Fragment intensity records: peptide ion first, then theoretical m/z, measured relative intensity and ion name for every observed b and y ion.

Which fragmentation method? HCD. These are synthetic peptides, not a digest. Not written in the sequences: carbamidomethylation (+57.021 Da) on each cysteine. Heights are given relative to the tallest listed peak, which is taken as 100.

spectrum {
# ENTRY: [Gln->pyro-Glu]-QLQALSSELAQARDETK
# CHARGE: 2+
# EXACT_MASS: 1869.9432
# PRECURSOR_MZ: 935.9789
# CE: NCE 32
• 147.113/5 y1
• 225.123/5 b2
• 248.160/10 y2
• 353.182/100 b3
• 377.203/2 y3
• 424.219/71 b4
• 492.230/2 y4
• 537.303/16 b5
• 624.335/10 b6
• 648.331/4 y5
• 667.831/6 y12^2
• 719.368/8 y6
• 724.373/4 y13^2
• 759.892/3 y14^2
• 823.921/1 y15^2
• 847.427/7 y7
• 918.464/14 y8
• 1031.548/9 y9
• 1160.591/5 y10
• 1247.623/11 y11
• 1334.655/23 y12
• 1447.739/5 y13
• 1494.755/1 b14
• 1518.776/2 y14
• 1623.797/2 b15
}

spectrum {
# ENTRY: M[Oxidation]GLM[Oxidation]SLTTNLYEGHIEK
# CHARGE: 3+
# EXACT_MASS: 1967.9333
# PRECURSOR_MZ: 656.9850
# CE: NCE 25
• 147.113/14 y1
• 205.064/17 b2
• 276.155/10 y2
• 318.148/26 b3
• 356.685/2 y6^2
• 389.239/10 y3
• 438.217/21 y7^2
• 465.184/14 b4
• 494.759/12 y8^2
• 526.298/7 y4
• 551.780/12 y9^2
• 552.216/5 b5
• 583.320/38 y5
• 602.304/19 y10^2
• 652.828/21 y11^2
• 665.300/14 b6
• 709.370/10 y12^2
• 712.362/62 y6
• 752.886/31 y13^2
• 766.347/14 b7
• 790.858/7 b14^2
• 826.403/38 y14^2
• 847.400/2 b15^2
• 867.395/5 b8
• 875.426/100 y7
• 882.945/10 y15^2
• 911.456/10 y16^2
• 981.438/24 b9
• 988.510/19 y8
• 1094.522/12 b10
• 1102.553/14 y9
• 1203.600/5 y10
• 1304.648/5 y11
}

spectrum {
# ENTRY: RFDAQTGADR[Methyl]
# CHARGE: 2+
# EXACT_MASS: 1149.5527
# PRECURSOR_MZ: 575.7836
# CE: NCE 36
• 189.135/100 y1
• 304.177/7 b2
• 309.653/1 b5^2
• 375.199/1 y3
• 419.204/59 b3
• 432.220/8 y4
• 490.241/7 b4
• 533.268/10 y5
• 618.299/11 b5
• 661.326/6 y6
• 719.347/4 b6
• 732.363/47 y7
• 776.369/8 b7
• 847.390/24 y8
• 962.433/39 b9
• 994.459/14 y9
}

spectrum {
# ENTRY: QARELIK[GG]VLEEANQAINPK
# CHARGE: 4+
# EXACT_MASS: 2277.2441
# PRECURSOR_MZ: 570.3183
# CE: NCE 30
• 147.113/21 y1
• 244.166/71 y2
• 299.669/5 b5^2
• 358.208/54 y3
• 392.719/5 y7^2
• 432.254/5 b10^3
• 471.293/91 y4
• 477.280/15 b7^2
• 485.247/6 b4
• 526.814/14 b8^2
• 536.962/5 b13^3
• 542.330/100 y5
• 579.648/5 b14^3
• 583.356/17 b9^2
• 598.331/38 b5
• 647.878/11 b10^2
• 670.388/42 y6
• 711.415/71 b6
• 712.399/36 b11^2
• 717.402/6 y18^3
• 747.917/21 b12^2
• 784.431/37 y7
• 804.939/14 b13^2
• 855.468/6 y8
• 984.511/6 y9
• 1052.621/7 b8
}

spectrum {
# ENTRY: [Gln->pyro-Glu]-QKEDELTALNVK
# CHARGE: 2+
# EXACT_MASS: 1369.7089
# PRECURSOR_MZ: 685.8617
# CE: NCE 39
• 147.113/64 y1
• 240.134/100 b2
• 246.181/47 y2
• 360.224/69 y3
• 369.177/56 b3
• 414.193/2 b7^2
• 473.308/39 y4
• 484.204/51 b4
• 544.345/36 y5
• 613.246/15 b5
• 645.393/48 y6
• 726.330/11 b6
• 758.477/28 y7
• 827.378/3 b7
• 887.520/12 y8
• 898.415/9 b8
• 1002.547/13 y9
• 1011.499/3 b9
• 1125.542/3 b10
• 1131.589/8 y10
}

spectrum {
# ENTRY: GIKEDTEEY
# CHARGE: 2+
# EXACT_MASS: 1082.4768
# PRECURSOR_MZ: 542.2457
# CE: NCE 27
• 171.113/7 b2
• 182.081/100 y1
• 299.208/2 b3
• 311.124/6 y2
• 387.187/3 b7^2
• 428.250/7 b4
• 451.709/2 b8^2
• 543.277/8 b5
• 644.325/11 b6
• 773.368/34 b7
• 902.410/52 b8
• 913.379/27 y7
}

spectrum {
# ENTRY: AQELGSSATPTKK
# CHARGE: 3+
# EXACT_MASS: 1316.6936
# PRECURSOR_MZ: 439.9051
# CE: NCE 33
• 147.113/13 y1
• 200.103/46 b2
• 237.158/15 y4^2
• 275.208/16 y2
• 287.682/6 y5^2
• 329.146/13 b3
• 366.716/10 y7^2
• 376.255/12 y3
• 410.232/9 y8^2
• 438.743/24 y9^2
• 442.230/3 b4
• 473.308/100 y4
• 495.285/13 y10^2
• 499.251/3 b5
• 559.806/7 y11^2
• 574.356/32 y5
• 645.393/22 y6
• 673.315/2 b7
• 732.425/30 y7
• 819.457/14 y8
• 876.479/47 y9
• 989.563/3 y10
}

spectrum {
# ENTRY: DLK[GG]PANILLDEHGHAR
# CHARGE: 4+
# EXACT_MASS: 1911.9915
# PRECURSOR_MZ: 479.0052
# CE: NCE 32
• 175.119/13 y1
• 229.118/16 b2
• 246.156/9 y2
• 289.151/31 y5^2
• 353.673/24 y6^2
• 383.215/11 y3
• 411.186/49 y7^2
• 440.236/57 y4
• 467.728/100 y8^2
• 471.256/38 b3
• 481.588/7 y13^3
• 524.270/72 y9^2
• 556.622/4 b14^3
• 562.301/5 y14^3
• 577.295/29 y5
• 580.812/8 y10^2
• 637.834/7 y11^2
• 639.346/11 b5
• 673.352/6 y12^2
• 706.338/16 y6
• 721.879/6 y13^2
• 753.389/30 b6
• 821.365/42 y7
• 866.473/11 b7
• 934.449/21 y8
• 1047.533/11 y9
}

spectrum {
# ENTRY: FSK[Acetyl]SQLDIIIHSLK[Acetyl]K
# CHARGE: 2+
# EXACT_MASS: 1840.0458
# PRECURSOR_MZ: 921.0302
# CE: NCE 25
• 317.218/31 y2
• 405.213/15 b3
• 492.245/10 b4
• 517.334/39 y4
• 620.304/14 b5
• 654.393/65 y5
• 733.388/19 b6
• 767.477/46 y6
• 803.980/100 y13^2
• 847.496/34 y14^2
• 847.977/17 b14^2
• 848.415/27 b7
• 880.561/51 y7
• 961.499/15 b8
• 993.646/37 y8
• 1074.583/14 b9
• 1108.672/81 y9
• 1187.667/11 b10
• 1221.757/56 y10
• 1324.726/17 b11
• 1349.815/34 y11
• 1436.847/53 y12
}

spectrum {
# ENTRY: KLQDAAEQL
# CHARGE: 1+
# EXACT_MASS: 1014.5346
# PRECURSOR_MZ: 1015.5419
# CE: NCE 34
• 242.186/18 b2
• 260.160/16 y2
• 370.245/67 b3
• 485.272/94 b4
• 531.277/4 y5
• 556.309/64 b5
• 627.346/83 b6
• 756.389/100 b7
• 774.363/7 y7
• 884.447/58 b8
}

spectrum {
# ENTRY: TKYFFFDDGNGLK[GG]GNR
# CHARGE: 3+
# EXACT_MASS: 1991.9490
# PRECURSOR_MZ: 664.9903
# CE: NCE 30
• 175.119/17 y1
• 230.150/63 b2
• 289.162/6 y2
• 294.664/9 y4^2
• 346.183/100 y3
• 351.206/11 y5^2
• 379.717/11 y6^2
• 393.213/37 b3
• 436.738/3 y7^2
• 465.249/5 y8^2
• 522.763/4 y9^2
• 540.282/15 b4
• 580.276/6 y10^2
• 588.321/87 y4
• 646.783/1 b11^2
• 653.810/16 y11^2
• 687.350/11 b5
• 701.405/21 y5
• 727.345/13 y12^2
• 758.427/51 y6
• 800.879/8 y13^2
• 834.419/5 b6
• 872.470/15 y7
• 882.410/5 y14^2
• 929.491/30 y8
• 946.458/2 y15^2
• 949.445/5 b7
• 1044.518/23 y9
• 1064.472/3 b8
• 1121.494/2 b9
• 1159.545/31 y10
• 1235.537/3 b10
• 1292.558/4 b11
• 1306.613/22 y11
}

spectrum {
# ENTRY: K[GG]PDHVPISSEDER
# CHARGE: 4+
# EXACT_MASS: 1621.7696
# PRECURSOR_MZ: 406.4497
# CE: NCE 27
• 175.119/27 y1
• 210.098/4 y3^2
• 296.646/7 b4^2
• 304.162/85 y2
• 318.135/4 y5^2
• 346.180/21 b5^2
• 361.651/3 y6^2
• 390.191/3 y10^3
• 394.706/62 b6^2
• 419.188/100 y3
• 451.248/24 b7^2
• 494.764/10 b8^2
• 538.280/4 b9^2
• 548.231/34 y4
• 592.284/30 b4
• 635.263/38 y5
• 691.352/82 b5
• 722.295/22 y6
}

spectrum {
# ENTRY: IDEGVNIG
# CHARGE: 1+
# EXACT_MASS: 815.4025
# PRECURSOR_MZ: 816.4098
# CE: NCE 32
• 229.118/71 b2
• 303.166/28 y3
• 358.161/41 b3
• 415.182/78 b4
• 514.251/58 b5
• 628.294/100 b6
• 741.378/34 b7
}

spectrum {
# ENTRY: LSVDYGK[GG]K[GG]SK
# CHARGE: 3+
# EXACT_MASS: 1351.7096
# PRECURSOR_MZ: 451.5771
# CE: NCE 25
• 147.113/3 y1
• 201.123/18 b2
• 234.145/7 y2
• 359.714/3 y4^2
• 388.225/6 y5^2
• 415.219/3 b4
• 469.756/31 y6^2
• 476.283/11 y3
• 527.270/38 y7^2
• 576.804/59 y8^2
• 620.320/100 y9^2
• 718.421/3 y4
• 775.442/14 y5
• 938.505/6 y6
• 1053.532/9 y7
}